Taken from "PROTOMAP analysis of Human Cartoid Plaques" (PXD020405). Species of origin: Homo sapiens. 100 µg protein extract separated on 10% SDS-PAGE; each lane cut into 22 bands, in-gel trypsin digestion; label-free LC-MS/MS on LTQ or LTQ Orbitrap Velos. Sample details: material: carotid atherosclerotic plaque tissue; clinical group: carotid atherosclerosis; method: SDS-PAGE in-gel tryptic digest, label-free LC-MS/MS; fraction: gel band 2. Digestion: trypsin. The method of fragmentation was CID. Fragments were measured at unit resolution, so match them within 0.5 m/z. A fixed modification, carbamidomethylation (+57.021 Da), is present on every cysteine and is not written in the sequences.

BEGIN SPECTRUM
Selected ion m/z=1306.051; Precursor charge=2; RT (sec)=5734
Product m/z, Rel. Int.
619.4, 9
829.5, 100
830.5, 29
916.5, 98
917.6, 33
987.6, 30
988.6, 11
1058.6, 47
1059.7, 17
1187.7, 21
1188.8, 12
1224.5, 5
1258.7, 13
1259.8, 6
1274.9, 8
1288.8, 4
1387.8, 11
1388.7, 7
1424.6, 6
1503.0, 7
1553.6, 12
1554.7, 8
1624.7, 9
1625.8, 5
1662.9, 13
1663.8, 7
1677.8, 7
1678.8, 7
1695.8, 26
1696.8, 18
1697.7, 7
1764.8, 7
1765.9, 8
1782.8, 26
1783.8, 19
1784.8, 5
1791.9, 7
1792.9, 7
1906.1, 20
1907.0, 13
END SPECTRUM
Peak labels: 619.4: y5, 829.5: y7 +PL, 916.5: y8 +S, 987.6: y9 +A, 1058.6: y10 +A, 1187.7: y11 +E, 1258.7: y12 +A, 1387.8: y13 +E, 1662.9: y15 +CD, 1791.9: y16 +E, 1906.1: y17 +N, 1224.5: b10, 1424.6: b12 +EA, 1553.6: b13 +E, 1624.7: b14 +A, 1695.8: b15 +A, 1782.8: b16 +S, 1677.8: b15-18, 1764.8: b16-18, 830.5: y7 M+1, 917.6: y8 M+1, 988.6: y9 M+1, 1059.7: y10 M+1, 1188.8: y11 M+1, 1259.8: y12 M+1, 1388.7: y13 M+1, 1554.7: b13 M+1, 1625.8: b14 M+1, 1663.8: y15 M+1, 1696.8: b15 M+1, 1783.8: b16 M+1, 1792.9: y16 M+1, 1907.0: y17 M+1
Suggested sequence: M[+15.9949]ACVDINECDEAEAASPLCVNAR, probability 99%
PTMs: oxidation on M1
Formula: C102H167N31O41S4
Intensity explained: 93%
Protein match: Latent-transforming growth factor beta-binding protein 4 (LTBP4, Q8N2S1)
Location: 1570-1592
Organism: Homo sapiens
Neutral mass: 2610.087 Da
Residues whose order the peaks leave open: M1-I6, C9-D10, P17-L18, C19-R23